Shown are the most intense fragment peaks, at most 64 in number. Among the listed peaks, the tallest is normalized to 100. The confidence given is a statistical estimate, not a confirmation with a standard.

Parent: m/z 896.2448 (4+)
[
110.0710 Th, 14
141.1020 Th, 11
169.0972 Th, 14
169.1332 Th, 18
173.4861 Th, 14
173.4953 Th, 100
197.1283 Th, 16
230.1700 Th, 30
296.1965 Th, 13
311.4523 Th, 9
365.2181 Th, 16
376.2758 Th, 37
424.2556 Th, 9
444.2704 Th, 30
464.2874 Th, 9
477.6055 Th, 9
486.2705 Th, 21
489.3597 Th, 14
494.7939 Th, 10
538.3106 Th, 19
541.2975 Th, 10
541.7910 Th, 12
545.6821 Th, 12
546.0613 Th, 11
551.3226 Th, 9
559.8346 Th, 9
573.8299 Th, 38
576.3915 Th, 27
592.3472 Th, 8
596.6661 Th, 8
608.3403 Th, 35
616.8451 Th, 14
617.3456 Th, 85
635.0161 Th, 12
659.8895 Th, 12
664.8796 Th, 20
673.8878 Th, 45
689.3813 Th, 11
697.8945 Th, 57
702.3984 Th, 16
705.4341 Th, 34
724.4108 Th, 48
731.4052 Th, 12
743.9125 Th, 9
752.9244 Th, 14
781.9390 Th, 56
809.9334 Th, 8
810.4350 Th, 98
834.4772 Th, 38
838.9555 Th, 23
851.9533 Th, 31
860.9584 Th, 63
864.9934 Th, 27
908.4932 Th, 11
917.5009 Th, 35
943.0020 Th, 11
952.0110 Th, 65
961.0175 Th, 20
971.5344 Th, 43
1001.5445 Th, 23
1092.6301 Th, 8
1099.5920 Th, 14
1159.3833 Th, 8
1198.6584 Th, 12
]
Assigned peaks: 376.2758 is y1+, 489.3597 is y2+, 576.3915 is y3+, 705.4341 is y4+, 834.4772 is y5+, 971.5344 is y6+, 486.2705 is y6++, 1099.5920 is y7+, 1198.6584 is y8+, 697.8945 is y10++, 781.9390 is y12++, 444.2704 is b4++, 494.7939 is b5++, 538.3106 is b6++, 573.8299 is b7++, 617.3456 is b8++, 673.8878 is b9++, 724.4108 is b10++, 752.9244 is b11++, 810.4350 is b12++, 860.9584 is b13++, 917.5009 is b14++, 961.0175 is b15++, 541.2975 is y7-H2O++, 541.7910 is y7-NH3++, 689.3813 is y10-NH3++, 608.3403 is b8-H2O++, 664.8796 is b9-H2O++, 743.9125 is b11-H2O++, 851.9533 is b13-H2O++, 908.4932 is b14-H2O++, 952.0110 is b15-H2O++, 1001.5445 is b16-H2O++, 141.1020 is int PA-CO, 169.0972 is int PA, 169.1332 is int VP-CO, 197.1283 is int VP, 296.1965 is int PVV, 365.2181 is int VPAP, 424.2556 is int PVVQ, 464.2874 is int PAPVV, 592.3472 is int PAPVVQ, 110.0710 is imm(H), 230.1700 is intact tag
Proposed sequence: [+229.1629]-QK[+229.1629]GDTSASITGDTLSVPAPVVQHEESIK[+229.1629] (99%)
Precursor error: -1.6 ppm; Backbone bonds with an ion: 22 of 27; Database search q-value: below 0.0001; Measured neutral mass: 3580.950 Da

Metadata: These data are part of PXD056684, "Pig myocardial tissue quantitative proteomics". The specimen is from Sus scrofa domesticus. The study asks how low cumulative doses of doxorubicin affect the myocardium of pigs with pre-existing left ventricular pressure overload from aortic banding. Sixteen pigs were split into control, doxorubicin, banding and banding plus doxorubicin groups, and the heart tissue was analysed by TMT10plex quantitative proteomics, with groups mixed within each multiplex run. The sample: strain: Large White; material: myocardial tissue. Digestion protease: trypsin. Fragmentation: HCD; instrument: Orbitrap Fusion.